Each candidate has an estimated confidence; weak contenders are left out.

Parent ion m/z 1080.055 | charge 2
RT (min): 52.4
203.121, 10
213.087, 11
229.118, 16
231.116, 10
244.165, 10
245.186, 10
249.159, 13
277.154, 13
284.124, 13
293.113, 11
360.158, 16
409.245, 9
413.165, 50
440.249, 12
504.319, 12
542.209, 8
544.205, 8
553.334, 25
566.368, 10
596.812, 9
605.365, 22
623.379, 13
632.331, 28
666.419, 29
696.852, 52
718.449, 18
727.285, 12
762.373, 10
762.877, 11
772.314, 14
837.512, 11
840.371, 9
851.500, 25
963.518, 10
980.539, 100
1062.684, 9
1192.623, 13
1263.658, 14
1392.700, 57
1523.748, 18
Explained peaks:
245.186  y2
440.249  b4
553.334  b5
666.419  b6
851.500  b8
980.539  b9
1192.623  b11
1263.658  b12
1392.700  b13
1523.748  b14
963.518  b9-NH3
203.121  int MV-CO
213.087  int PD
229.118  int VE
231.116  int MV
249.159  int YL-CO
277.154  int YL
284.124  int PDA
293.113  int EY
360.158  int EMV
413.165  int EPDA
544.205  int PDAEM
Candidate sequences: {"TPIQILGQEPDAEMVEYLI": 0.95}
Formula: C97H155N21O32S | Theoretical neutral mass: 2158.0868 Da | Matched intensity: 65% | Bond coverage: 10 of 18 | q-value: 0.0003 | Taxon: Homo sapiens | Precursor neutral mass: 2158.095 Da

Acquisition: The biological source of the sample is Homo sapiens. Recorded for this sample: strain: HSkMC; material: skeletal muscle cells; genotype: overexpression of Flag-tagged cFeimin; treatment: adenoviral infection; bait Flag-cFeimin; time: 48 h differentiation; extract: anti-Flag (DYKDDDK) agarose pull-down; fraction: gel region 75-150 kDa. The digestion used trypsin. Recorded with HCD fragmentation (instrument: Orbitrap Fusion).